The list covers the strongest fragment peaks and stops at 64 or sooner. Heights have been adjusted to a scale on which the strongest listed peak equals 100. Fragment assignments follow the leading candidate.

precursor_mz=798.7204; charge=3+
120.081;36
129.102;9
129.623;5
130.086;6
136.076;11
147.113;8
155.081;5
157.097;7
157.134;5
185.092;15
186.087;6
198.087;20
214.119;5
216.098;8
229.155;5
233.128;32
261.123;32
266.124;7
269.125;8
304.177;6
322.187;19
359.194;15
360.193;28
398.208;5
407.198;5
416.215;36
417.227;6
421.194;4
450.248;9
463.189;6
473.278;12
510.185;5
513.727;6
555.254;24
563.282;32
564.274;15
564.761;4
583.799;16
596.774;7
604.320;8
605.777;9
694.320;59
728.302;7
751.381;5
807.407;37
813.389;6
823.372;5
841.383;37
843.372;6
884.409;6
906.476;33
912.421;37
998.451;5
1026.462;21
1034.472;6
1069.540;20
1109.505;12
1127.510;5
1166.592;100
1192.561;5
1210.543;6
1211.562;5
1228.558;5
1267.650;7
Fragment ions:
147.113 → y1 +K
359.194 → y3 +PD
416.215 → y4 +G
563.282 → y5 +F
807.407 → y7 +IM
906.476 → y8 +V
1069.540 → y9 +Y
1166.592 → y10 +P
583.799 → y10++
1267.650 → y11 +T
322.187 → b3 +ALH
450.248 → b4 +Q
694.320 → b6 +DE
841.383 → b7 +F
421.194 → b7++
912.421 → b8 +A
1026.462 → b9 +N
1127.510 → b10 +T
1228.558 → b11 +T
129.102 → y1-H2O
130.086 → y1-NH3
398.208 → y4-H2O
304.177 → b3-H2O
823.372 → b7-H2O
1109.505 → b10-H2O
555.254 → b10-H2O++
1210.543 → b11-H2O
605.777 → b11-H2O++
157.134 → a2
813.389 → a7
155.081 → internal-GP
186.087 → internal-AN
198.087 → internal-NT-H2O
216.098 → internal-NT
233.128 → internal-PY-CO
261.123 → internal-PY
266.124 → internal-HQ
360.193 → internal-PYV
473.278 → internal-PYVI
604.320 → internal-PYVIM
751.381 → internal-PYVIMF
120.081 → F immonium
136.076 → Y immonium
Matches:
1. ALHQDEFANTTPYVIMFGPDK | 0.99
Formula: C109H160N26O33S | Monoisotopic mass: 2393.1362 Da | Error: +1.3 ppm | Intensity explained: 85% | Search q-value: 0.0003 | Observed mass: 2393.139 Da | Order taken from the database: A1-H3, D5-E6, I15-M16, P19-D20

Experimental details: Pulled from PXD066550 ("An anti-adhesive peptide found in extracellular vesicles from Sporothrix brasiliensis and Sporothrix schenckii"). Source organism: Sporothrix sp. Extracellular vesicles were isolated from two sporotrichosis agents, Sporothrix brasiliensis and Sporothrix schenckii, grown on solid medium, and their protein cargo was characterised by label-free proteomics to find shared and species-specific components. Three biological replicates per species were run, mostly in technical duplicate. For digestion, trypsin was used. Measured on Orbitrap Exploris 480 (HCD).